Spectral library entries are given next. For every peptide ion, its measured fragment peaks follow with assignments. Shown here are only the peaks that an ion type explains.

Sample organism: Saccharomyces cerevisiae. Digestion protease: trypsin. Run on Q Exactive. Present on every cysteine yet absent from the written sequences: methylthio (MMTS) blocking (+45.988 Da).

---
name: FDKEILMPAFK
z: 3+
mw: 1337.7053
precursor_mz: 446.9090
masses: [102.055, 104.053, 120.081, 129.102, 130.086, 147.113, 231.639, 294.181, 365.220, 462.270, 484.314, 593.313, 633.326, 746.408]
heights: [9, 39, 100, 78, 23, 42, 17, 37, 16, 75, 13, 11, 27, 14]
ion: ["E immonium", "M immonium", "F immonium", "y1-H2O", "y1-NH3", "y1", "y4++", "y2", "y3", "y4", "internal KEIL", "y5", "b5", "b6"]
Estimated confidence: very strong, 99%